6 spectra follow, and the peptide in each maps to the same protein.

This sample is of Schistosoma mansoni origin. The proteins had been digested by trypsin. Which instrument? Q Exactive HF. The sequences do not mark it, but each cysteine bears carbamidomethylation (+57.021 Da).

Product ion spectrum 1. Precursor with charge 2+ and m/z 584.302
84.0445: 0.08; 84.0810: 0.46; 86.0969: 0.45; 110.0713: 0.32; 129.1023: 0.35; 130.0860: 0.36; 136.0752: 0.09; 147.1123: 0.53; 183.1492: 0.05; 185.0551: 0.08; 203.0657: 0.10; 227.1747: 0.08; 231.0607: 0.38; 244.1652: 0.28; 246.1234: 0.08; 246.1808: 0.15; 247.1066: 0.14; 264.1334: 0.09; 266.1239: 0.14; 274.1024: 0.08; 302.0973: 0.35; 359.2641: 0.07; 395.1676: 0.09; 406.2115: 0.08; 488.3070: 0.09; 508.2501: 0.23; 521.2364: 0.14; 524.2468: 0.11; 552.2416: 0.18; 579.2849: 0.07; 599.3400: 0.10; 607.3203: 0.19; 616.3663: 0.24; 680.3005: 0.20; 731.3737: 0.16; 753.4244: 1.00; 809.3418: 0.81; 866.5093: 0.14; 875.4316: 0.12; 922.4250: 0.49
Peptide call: DDALHQELVK
ID confidence: 99%
Annotated peaks: y1+ = 147.1123, y2+ = 246.1808, y3+ = 359.2641, y4+ = 488.3070, y5+ = 616.3663, y6+ = 753.4244, y7+ = 866.5093, b2+ = 231.0607, b3+ = 302.0973, b5+ = 552.2416, b6+ = 680.3005, b7+ = 809.3418, b8+ = 922.4250, y1-H2O+ = 129.1023, y1-NH3+ = 130.0860, y5-NH3+ = 599.3400, a2+ = 203.0657, a3+ = 274.1024, a5+ = 524.2468, internal-HQ = 266.1239, internal-HQE = 395.1676, internal-LHQE = 508.2501, Imm-E-H2O = 84.0445, Imm-K-NH3 = 84.0810, Imm-L/I = 86.0969, Imm-H = 110.0713
Likely also present: QYSGPIDCVK [z=2] - y3+ = 406.2115, y4+ = 521.2364, y6+ = 731.3737, y8+ = 875.4316

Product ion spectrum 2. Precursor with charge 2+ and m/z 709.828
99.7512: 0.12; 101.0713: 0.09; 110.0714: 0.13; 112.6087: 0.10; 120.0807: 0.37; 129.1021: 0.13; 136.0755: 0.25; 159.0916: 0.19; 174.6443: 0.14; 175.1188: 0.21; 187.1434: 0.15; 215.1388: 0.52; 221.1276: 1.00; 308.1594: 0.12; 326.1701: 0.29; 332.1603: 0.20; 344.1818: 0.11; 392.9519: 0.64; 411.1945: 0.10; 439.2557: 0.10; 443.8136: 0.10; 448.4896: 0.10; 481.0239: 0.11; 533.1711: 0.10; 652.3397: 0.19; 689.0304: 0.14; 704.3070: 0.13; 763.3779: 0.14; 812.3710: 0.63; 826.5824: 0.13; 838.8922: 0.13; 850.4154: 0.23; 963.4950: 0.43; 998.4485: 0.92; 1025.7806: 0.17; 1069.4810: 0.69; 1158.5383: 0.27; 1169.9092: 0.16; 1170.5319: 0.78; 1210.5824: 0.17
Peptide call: TFTAWCNSYLR
ID confidence: 99%
Annotated peaks: y1+ = 175.1188, y5+ = 652.3397, y6+ = 812.3710, y7+ = 998.4485, y8+ = 1069.4810, y9+ = 1170.5319, b3-H2O+ = 332.1603, a2+ = 221.1276, Imm-F = 120.0807, Imm-Y = 136.0755, Imm-W = 159.0916
Likely also present: EITILSTADTDLK [z=2] - b3+ = 344.1818, y7+ = 763.3779, y8+ = 850.4154, y9+ = 963.4950

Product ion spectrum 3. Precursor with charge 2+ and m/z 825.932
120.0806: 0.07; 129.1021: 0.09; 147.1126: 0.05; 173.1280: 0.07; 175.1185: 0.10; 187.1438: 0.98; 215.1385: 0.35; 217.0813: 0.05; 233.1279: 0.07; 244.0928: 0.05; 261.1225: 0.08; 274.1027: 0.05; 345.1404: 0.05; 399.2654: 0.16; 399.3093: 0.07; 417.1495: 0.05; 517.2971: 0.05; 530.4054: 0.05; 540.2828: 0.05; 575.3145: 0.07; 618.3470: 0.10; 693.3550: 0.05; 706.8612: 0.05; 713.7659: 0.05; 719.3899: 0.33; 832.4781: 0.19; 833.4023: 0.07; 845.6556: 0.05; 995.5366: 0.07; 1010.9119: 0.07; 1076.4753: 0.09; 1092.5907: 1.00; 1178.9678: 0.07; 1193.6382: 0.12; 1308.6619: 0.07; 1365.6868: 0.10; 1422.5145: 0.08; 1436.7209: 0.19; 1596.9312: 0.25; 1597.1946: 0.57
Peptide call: TLAGDTPYITTEQLK
ID confidence: 99%
Annotated peaks: y1+ = 147.1126, y4+ = 517.2971, y5+ = 618.3470, y6+ = 719.3899, y7+ = 832.4781, y8+ = 995.5366, y9+ = 1092.5907, y10+ = 1193.6382, y11+ = 1308.6619, y12+ = 1365.6868, y13+ = 1436.7209, b2+ = 215.1385, y1-H2O+ = 129.1021, a2+ = 187.1438, internal-DT = 217.0813, internal-PY-CO = 233.1279, internal-AGD = 244.0928, internal-PY = 261.1225, internal-GDT = 274.1027, internal-AGDT = 345.1404

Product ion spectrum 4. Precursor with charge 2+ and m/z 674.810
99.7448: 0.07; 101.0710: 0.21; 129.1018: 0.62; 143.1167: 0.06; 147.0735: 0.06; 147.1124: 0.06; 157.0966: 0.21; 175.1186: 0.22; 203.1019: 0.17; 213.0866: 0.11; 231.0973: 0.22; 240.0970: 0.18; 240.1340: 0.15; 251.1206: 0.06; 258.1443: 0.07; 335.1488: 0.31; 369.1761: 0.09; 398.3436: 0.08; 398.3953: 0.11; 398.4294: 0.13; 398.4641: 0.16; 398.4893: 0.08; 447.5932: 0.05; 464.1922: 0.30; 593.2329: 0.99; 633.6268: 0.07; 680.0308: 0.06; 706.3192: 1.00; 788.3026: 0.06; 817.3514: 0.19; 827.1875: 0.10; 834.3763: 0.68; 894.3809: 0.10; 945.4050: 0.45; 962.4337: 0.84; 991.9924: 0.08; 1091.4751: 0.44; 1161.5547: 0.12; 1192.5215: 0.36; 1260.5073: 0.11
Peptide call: GVTEQQIEECR
ID confidence: 99%
Annotated peaks: y1+ = 175.1186, y2+ = 335.1488, y3+ = 464.1922, y4+ = 593.2329, y5+ = 706.3192, y6+ = 834.3763, y7+ = 962.4337, y8+ = 1091.4751, y9+ = 1192.5215, b2+ = 157.0966, b3+ = 258.1443, y6-NH3+ = 817.3514, y7-NH3+ = 945.4050, b3-H2O+ = 240.1340, b4-H2O+ = 369.1761, a2+ = 129.1018, internal-TE-CO = 203.1019, internal-TE-H2O = 213.0866, internal-TE = 231.0973, Imm-Q = 101.0710

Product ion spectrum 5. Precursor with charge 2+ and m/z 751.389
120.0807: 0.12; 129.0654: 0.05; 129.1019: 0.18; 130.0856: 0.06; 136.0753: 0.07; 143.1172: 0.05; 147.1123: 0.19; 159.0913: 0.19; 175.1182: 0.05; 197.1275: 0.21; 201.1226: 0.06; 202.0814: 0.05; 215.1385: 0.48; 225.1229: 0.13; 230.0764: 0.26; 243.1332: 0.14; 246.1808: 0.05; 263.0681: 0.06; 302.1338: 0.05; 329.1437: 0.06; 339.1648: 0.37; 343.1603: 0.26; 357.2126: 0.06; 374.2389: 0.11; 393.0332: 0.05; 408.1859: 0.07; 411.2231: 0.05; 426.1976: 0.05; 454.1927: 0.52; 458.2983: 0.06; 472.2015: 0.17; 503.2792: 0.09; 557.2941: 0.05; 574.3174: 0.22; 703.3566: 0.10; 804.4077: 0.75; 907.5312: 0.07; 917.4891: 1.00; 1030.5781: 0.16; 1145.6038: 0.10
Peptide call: ELNDIITEAEQVK
ID confidence: 99%
Annotated peaks: y1+ = 147.1123, y2+ = 246.1808, y3+ = 374.2389, y4+ = 503.2792, y5+ = 574.3174, y6+ = 703.3566, y7+ = 804.4077, y8+ = 917.4891, y9+ = 1030.5781, y10+ = 1145.6038, b2+ = 243.1332, b4+ = 472.2015, y1-H2O+ = 129.1019, y1-NH3+ = 130.0856, y3-NH3+ = 357.2126, y5-NH3+ = 557.2941, b2-H2O+ = 225.1229, b3-H2O+ = 339.1648, b4-H2O+ = 454.1927, a2+ = 215.1385, internal-ND-CO = 202.0814, internal-ND = 230.0764, internal-TEA = 302.1338, internal-AEQ = 329.1437, internal-LND = 343.1603

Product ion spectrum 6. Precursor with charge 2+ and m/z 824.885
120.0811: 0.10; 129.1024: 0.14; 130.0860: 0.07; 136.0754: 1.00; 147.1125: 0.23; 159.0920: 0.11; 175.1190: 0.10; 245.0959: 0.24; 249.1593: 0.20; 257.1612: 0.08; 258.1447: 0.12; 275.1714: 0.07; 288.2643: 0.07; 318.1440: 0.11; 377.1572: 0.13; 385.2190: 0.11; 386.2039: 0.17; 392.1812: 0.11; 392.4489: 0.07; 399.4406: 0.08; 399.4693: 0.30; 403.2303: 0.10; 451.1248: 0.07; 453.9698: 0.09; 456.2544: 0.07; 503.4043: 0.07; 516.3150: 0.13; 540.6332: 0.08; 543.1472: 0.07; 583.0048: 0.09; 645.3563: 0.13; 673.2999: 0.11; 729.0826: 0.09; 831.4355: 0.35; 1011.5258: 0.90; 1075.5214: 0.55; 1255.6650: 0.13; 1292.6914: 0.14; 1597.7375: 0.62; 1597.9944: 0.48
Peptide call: (-17.03)-QAYLDPM(+15.99)WEIQQK
ID confidence: 99%
Annotated peaks: y1+ = 147.1125, y2+ = 275.1714, y3+ = 403.2303, y4+ = 516.3150, y5+ = 645.3563, y6+ = 831.4355, y8+ = 1075.5214, y1-H2O+ = 129.1024, y1-NH3+ = 130.0860, y2-H2O+ = 257.1612, y2-NH3+ = 258.1447, y3-H2O+ = 385.2190, y3-NH3+ = 386.2039, y8-CH4SO+ = 1011.5258, a3+ = 318.1440, internal-YLD = 392.1812, internal-PM(+15.99)WEI = 673.2999, Imm-Y = 136.0754, Imm-W = 159.0920

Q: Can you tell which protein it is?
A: Putative alpha-actinin (A0A3Q0KE94).

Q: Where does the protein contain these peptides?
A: QAYLDPMWEIQQK (27-39), TFTAWCNSYLR (41-51), ELNDIITEAEQVK (569-581), DDALHQELVK (621-630), GVTEQQIEECR (748-758), TLAGDTPYITTEQLK (841-855).

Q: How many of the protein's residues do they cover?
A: Of 899 residues, they cover 73 (8%).